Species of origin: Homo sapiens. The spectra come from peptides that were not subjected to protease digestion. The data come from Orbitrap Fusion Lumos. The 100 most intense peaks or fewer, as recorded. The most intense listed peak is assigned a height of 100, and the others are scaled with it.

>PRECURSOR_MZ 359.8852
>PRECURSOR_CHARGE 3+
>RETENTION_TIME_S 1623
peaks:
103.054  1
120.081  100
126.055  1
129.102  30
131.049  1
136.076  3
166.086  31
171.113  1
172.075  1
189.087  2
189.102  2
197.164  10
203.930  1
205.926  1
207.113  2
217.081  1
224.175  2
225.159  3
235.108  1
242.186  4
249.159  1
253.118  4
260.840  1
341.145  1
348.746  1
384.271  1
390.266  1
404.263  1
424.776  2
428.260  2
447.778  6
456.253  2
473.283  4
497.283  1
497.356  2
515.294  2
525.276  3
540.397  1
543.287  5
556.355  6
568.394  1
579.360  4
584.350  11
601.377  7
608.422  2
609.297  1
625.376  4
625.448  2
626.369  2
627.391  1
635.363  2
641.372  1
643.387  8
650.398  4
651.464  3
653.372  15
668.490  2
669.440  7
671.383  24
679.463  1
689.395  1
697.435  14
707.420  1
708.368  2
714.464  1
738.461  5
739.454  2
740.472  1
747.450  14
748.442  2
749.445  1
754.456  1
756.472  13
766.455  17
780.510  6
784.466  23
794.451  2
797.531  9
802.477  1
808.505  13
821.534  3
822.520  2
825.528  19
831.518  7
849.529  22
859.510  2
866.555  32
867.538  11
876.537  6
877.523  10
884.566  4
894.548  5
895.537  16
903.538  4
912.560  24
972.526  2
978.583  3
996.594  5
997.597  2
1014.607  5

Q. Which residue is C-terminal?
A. Phenylalanine, F.

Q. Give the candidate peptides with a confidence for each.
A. KLKVRAESF - firm

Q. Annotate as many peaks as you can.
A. y1 at 166.086 | y2 at 253.118 | y5 at 609.297 | y6 at 708.368 | b2 at 242.186 | b5 at 625.448 | b6++ at 348.746 | b7 at 825.528 | b8 at 912.560 | y2-H2O at 235.108 | b2-H2O at 224.175 | b2-NH3 at 225.159 | b5-NH3 at 608.422 | b6-NH3 at 679.463 | b7-NH3 at 808.505 | b7-H2O++ at 404.263 | b8-H2O at 894.548 | b8-NH3 at 895.537 | b8-H2O++ at 447.778 | a7 at 797.531 | a8 at 884.566 | int. KVR at 384.271 | int. VRAE at 456.253 | int. LKVR at 497.356 | imm(F) at 120.081